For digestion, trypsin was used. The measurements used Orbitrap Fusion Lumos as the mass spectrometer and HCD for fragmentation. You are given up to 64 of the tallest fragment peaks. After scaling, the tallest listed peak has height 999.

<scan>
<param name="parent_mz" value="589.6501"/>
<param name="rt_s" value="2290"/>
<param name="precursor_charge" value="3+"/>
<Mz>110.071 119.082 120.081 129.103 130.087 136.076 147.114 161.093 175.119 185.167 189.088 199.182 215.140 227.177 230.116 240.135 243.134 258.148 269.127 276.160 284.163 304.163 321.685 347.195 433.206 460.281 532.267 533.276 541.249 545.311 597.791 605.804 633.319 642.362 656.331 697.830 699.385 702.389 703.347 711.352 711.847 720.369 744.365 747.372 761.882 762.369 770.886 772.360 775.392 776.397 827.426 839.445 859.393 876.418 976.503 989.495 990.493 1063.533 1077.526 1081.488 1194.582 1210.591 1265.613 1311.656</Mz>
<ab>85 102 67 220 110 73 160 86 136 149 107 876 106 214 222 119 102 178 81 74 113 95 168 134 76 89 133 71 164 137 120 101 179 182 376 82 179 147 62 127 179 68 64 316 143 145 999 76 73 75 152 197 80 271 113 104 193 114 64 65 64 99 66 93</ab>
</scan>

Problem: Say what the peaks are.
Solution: y1 at 147.114; y2 at 276.160; y3 at 347.195; y4 at 460.281; y6 at 702.389; y7 at 839.445; y8 at 976.503; y9 at 1063.533; y9++ at 532.267; y10++ at 605.804; y11 at 1311.656; y11++ at 656.331; y12++ at 720.369; y13++ at 770.886; y14++ at 827.426; b2 at 227.177; b9++ at 533.276; y1-H2O at 129.103; y1-NH3 at 130.087; y2-H2O at 258.148; y12-H2O++ at 711.352; y12-NH3++ at 711.847; y13-H2O++ at 761.882; y13-NH3++ at 762.369; a2 at 199.182; int(IT) at 215.140; int(TQ) at 230.116; imm. H at 110.071; imm. F at 120.081

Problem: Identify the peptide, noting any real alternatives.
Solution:
1) LITQTFSHHNQLAQ[+0.9840]K (99%)

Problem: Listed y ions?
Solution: y1, y2, y3, y4, y6, y7, y8, y9, y10, y11, y12, y13 and y14.